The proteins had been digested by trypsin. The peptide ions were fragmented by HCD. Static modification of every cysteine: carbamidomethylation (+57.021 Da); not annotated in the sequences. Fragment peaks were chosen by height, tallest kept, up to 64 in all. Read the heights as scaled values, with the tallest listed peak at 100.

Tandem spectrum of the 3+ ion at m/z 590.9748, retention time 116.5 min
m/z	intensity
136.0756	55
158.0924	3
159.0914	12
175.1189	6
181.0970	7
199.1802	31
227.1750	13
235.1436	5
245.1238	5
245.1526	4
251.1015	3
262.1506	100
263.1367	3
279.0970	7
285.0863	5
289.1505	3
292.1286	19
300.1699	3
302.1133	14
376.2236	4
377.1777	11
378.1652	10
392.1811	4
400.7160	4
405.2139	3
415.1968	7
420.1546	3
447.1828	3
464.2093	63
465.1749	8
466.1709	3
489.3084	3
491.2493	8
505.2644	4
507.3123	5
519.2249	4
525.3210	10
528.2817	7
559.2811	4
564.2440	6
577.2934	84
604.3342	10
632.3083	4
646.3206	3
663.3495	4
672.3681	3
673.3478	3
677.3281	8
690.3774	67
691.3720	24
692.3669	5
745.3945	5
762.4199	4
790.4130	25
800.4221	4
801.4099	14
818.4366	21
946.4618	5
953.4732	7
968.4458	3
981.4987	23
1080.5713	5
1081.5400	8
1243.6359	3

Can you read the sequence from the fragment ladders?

In neutral form, the 3+ precursor at m/z 590.9748 has a mass of 1769.903 Da.

y-ion ladder, read starting at the C-terminus, from H2O plus a proton (19.018):
y1 175.1189: +156.1011 = R
y2 262.1506: +87.0317 = S
y3 377.1777: +115.0271 = D
y4 464.2093: +87.0316 = S
y5 577.2934: +113.0841 = L/I
y6 690.3774: +113.0840 = L/I
y7 818.4366: +128.0592 = Q
y8 981.4987: +163.0621 = Y
y9 1080.5713: +99.0726 = V
y10 1243.6359: +163.0646 = Y
Spacing between the final y ion and MH+: 527.27 = an unread stretch

Reading the b ions from the N-terminus, with a proton (1.007) as the start:
b2 227.1750: +226.1677 = perhaps L/I + L/I
b4 528.2817: +301.1067 = perhaps D + W (order unknown)
b6 790.4130: +262.1313 = perhaps V + Y (order unknown)
b7 953.4732: +163.0602 = Y
b8 1081.5400: +128.0668 = Q

Sequence with mass gaps: [226.1677 Da][301.1067 Da]YVYQLLSDSR. Any L could be I.

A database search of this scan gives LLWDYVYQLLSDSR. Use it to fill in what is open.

- LL: calculated 226.168, observed 226.1677
- WD: calculated 301.106, observed 301.1067
Whole peptide: calculated 1769.899 Da, measured 1769.903.

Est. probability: 0.99
Annotated peaks: 136.0756 is immonium Y | 158.0924 is y1-17 | 159.0914 is immonium W | 175.1189 is y1 | 199.1802 is a2 | 227.1750 is b2 | 235.1436 is internal YV-28 | 245.1238 is y2-17 | 251.1015 is internal DY-28 | 262.1506 is y2 | 263.1367 is internal YV | 279.0970 is internal DY | 289.1505 is y5^2+ | 292.1286 is internal YQ | 300.1699 is internal LW | 302.1133 is internal WD | 377.1777 is y3 | 378.1652 is internal DYV | 400.7160 is y7-18^2+ | 405.2139 is internal YQL | 415.1968 is internal LWD | 447.1828 is y4-17 | 464.2093 is y4 | 465.1749 is internal WDY | 491.2493 is y8^2+ | 528.2817 is b4 | 559.2811 is y5-18 | 564.2440 is internal WDYV | 577.2934 is y5 | 672.3681 is y6-18 | 690.3774 is y6 | 762.4199 is a6 | 790.4130 is b6 | 800.4221 is y7-18 | 801.4099 is y7-17 | 818.4366 is y7 | 953.4732 is b7 | 981.4987 is y8 | 1080.5713 is y9 | 1081.5400 is b8 | 1243.6359 is y10